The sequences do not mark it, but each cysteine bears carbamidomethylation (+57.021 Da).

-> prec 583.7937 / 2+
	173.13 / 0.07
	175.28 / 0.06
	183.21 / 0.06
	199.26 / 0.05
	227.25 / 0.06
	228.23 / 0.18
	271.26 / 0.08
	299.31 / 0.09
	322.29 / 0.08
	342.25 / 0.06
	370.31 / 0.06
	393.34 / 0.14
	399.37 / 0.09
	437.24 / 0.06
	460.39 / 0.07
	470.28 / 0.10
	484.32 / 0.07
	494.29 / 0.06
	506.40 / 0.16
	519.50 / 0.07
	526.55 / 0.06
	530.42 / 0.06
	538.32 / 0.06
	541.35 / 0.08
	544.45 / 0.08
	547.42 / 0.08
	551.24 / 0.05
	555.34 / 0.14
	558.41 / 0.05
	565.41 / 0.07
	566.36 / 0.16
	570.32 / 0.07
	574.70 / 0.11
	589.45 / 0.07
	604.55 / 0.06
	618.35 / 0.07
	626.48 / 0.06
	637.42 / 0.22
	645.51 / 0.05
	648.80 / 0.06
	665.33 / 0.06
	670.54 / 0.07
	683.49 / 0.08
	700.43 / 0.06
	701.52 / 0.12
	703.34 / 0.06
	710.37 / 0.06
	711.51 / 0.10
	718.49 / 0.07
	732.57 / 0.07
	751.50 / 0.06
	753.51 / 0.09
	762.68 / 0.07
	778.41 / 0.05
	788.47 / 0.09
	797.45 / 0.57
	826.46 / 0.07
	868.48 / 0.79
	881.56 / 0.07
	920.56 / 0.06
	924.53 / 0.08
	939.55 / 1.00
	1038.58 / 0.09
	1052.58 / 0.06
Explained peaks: 939.55 [y8]; 868.48 [y7]; 797.45 [y6]; 637.42 [y5]; 228.23 [b3]; 506.40 [y4]; 555.34 [y10 2+]; 393.34 [y3]; 574.70 [prec-H2O 2+]; 470.28 [y8 2+]; 399.37 [y6 2+]; 299.31 [b4]; 1038.58 [y9]; 271.26 [a4]; 322.29 [y2]; 342.25 [a5]; 175.28 [y1]; 530.42 [b6]; 370.31 [b5]
Candidate peptides:
1. GAVAACMLAFR [99%]
Modified residues: only the fixed ones | Elemental formula: C50H83N15O13S2 | Calculated mass: 1165.5736 Da | Explained intensity: 56% | Bonds covered: 10 of 10 | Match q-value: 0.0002

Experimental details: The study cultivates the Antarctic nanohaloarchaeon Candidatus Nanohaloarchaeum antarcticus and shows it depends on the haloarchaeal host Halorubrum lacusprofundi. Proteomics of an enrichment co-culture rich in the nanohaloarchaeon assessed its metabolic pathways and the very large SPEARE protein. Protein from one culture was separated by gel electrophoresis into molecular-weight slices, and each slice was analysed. Conditions of this sample: run type: fraction series; organism: Candidatus Nanohaloarchaeum antarcticus with Halorubrum lacusprofundi (enrichment co-culture); material: cells (whole cell protein extract); extract: SDS-PAGE gel slice, in-gel trypsin digest; fraction: gel slice 52-95 kDa. enzyme=trypsin. The mass spectrometer was Orbitrap Fusion Lumos. MS2 resolution: low (0.5 m/z tolerance).